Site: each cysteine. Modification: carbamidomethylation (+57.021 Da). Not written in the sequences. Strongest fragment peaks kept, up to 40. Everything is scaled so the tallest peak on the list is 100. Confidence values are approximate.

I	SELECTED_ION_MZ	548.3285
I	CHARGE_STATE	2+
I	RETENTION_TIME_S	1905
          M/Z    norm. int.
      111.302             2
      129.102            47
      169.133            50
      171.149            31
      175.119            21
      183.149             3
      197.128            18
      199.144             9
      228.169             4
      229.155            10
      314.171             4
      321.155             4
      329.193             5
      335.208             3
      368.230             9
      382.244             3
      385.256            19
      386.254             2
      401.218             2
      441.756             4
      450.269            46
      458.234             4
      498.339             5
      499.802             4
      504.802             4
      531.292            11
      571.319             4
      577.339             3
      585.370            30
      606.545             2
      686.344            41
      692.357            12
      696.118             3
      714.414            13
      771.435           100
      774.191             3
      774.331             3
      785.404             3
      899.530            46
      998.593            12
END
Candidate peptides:
  PVKGESIPIR (prob. 99%)
Calculated monoisotopic mass: 1094.6448 Da
Precursor error: -2.1 ppm
Intensity explained: 64%
Source protein: Vacuolar protein sorting-associated protein 26A (VPS26A, O75436)
Location: 240-249
Protein's organism: Homo sapiens
Neutral mass: 1094.642 Da
Order not fixed by the main ion series: P8-I9
Peak assignments: y7 = 771.44, a2 = 169.13, y8^2 = 450.27, y8 = 899.53, y5 = 585.37, y1 = 175.12, y3 = 385.26, b2 = 197.13, y6 = 714.41, y9 = 998.59, y3-NH3 = 368.23, y4 = 498.34, y8-NH3^2 = 441.76, int VK = 228.17, y9^2 = 499.80, b4 = 382.24

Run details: Organism(s): Homo sapiens. Fragmentation method: HCD.